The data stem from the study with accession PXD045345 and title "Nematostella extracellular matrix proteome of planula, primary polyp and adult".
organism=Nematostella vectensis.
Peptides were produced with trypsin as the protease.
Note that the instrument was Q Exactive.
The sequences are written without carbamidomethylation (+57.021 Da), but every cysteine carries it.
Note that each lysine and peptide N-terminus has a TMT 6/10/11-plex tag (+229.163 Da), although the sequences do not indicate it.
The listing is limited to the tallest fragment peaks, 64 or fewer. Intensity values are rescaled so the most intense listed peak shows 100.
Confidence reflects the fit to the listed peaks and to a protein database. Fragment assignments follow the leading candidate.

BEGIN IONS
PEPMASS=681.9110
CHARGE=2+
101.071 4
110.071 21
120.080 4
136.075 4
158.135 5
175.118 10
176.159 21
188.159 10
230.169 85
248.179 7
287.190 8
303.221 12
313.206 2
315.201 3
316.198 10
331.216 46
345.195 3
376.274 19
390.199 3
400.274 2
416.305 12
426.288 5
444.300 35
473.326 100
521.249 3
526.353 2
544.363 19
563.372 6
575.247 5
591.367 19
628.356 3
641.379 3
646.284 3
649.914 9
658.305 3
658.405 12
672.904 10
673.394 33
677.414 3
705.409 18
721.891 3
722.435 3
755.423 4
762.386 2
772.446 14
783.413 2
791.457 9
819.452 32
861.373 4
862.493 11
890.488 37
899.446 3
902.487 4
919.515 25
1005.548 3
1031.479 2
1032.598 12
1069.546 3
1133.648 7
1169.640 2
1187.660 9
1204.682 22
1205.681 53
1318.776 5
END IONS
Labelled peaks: y1 = 376.274, y2 = 473.326, y3 = 544.363, y4 = 658.405, y5 = 772.446, y6 = 919.515, y7 = 1032.598, b1 = 331.216, b2 = 444.300, b3 = 591.367, b4 = 705.409, b5 = 819.452, b6 = 890.488, y3-18 = 526.353, y4-17 = 641.379, y5-17 = 755.423, y6-17 = 902.487, b2-18 = 426.288, a1 = 303.221, a2 = 416.305, a3 = 563.372, a4 = 677.414, a5 = 791.457, a6 = 862.493, p-18(2+) = 672.904, p-17(2+) = 673.394, immonium F = 120.080, whole tag = 230.169
Plausible peptides:
  TIFNNAPK (99%)
Modifications: only the fixed ones | Share of listed intensity explained: 69% | Backbone bonds with an ion: 7 of 7 | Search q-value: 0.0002 | Protein's organism: Nematostella vectensis | Measured neutral mass: 1361.807 Da